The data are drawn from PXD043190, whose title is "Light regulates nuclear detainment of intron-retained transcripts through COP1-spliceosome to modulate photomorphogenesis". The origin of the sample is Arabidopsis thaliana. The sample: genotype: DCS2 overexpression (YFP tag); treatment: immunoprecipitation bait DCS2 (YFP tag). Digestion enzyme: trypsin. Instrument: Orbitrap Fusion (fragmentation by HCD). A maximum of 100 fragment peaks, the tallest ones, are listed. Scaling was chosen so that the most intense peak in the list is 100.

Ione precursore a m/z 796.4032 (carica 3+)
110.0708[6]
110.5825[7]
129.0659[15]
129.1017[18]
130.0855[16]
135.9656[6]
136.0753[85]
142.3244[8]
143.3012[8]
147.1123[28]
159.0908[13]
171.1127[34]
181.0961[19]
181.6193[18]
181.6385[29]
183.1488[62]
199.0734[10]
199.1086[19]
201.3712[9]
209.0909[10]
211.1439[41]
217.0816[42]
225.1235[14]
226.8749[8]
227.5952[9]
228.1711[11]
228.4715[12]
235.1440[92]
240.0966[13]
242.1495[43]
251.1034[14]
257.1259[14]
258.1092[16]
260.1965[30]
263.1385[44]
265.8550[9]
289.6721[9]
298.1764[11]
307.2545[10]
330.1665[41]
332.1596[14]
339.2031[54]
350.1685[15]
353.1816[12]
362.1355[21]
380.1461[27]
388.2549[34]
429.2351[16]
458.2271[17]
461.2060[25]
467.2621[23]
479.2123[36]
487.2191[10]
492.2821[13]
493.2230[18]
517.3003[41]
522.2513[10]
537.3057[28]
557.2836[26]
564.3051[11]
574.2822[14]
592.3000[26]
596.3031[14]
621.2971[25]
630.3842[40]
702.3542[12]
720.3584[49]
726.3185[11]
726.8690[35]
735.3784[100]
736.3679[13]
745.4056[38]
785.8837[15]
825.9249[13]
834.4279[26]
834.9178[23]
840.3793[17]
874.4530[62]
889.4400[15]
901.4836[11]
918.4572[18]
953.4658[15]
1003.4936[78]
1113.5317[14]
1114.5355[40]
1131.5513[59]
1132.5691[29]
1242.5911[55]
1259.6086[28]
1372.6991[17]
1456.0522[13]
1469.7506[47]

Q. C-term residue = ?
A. Lysine, symbol K.

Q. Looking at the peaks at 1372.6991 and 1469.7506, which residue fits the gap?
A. The difference is 97.0515, which corresponds to proline (P), residue mass 97.0528.

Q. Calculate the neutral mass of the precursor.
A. 2386.188 Da, found by subtracting 1.00728 from the m/z and multiplying the difference by 3.

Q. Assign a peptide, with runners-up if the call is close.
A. VYSELQPTPLQQEEDLEQLK (confidence 0.99)

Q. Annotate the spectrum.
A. 147.1123 y1 +K | 260.1965 y2 +L | 388.2549 y3 +Q | 517.3003 y4 +E | 630.3842 y5 +L | 745.4056 y6 +D | 874.4530 y7 +E | 1003.4936 y8 +E | 1131.5513 y9 +Q | 1259.6086 y10 +Q | 1372.6991 y11 +L | 1469.7506 y12 +P | 735.3784 y12^2+ | 834.4279 y14^2+ +PT | 263.1385 b2 +VY | 350.1685 b3 +S | 479.2123 b4 +E | 592.3000 b5 +L | 720.3584 b6 +Q | 918.4572 b8 +PT | 129.1017 y1-18 | 130.0855 y1-17 | 1113.5317 y9-18 | 1114.5355 y9-17 | 1242.5911 y10-17 | 621.2971 y10-18^2+ | 726.8690 y12-17^2+ | 825.9249 y14-17^2+ | 889.4400 y15-18^2+ | 332.1596 b3-18 | 461.2060 b4-18 | 574.2822 b5-18 | 702.3542 b6-18 | 235.1440 a2 | 564.3051 a5 | 171.1127 int. PT-28 | 181.0961 int. PT-18 | 183.1488 int. PL-28 | 199.0734 int. SE-18 | 199.1086 int. PT | 211.1439 int. PL | 217.0816 int. SE | 240.0966 int. QE-18 | 242.1495 int. LQ | 251.1034 int. YS | 257.1259 int. QQ | 258.1092 int. QE | 330.1665 int. SEL | 339.2031 int. LQP | 362.1355 int. YSE-18 | 380.1461 int. YSE | 458.2271 int. SELQ | 467.2621 int. PLQQ | 537.3057 int. PTPLQ | 596.3031 int. PLQQE | 136.0753 imm. Y

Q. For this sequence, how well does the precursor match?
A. Since the calculated m/z is 796.4041, the error works out to -1.1 ppm.

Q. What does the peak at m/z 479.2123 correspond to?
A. m/z 479.2123 corresponds to b4, i.e. the first 4 residues (VYSE), charge 1+.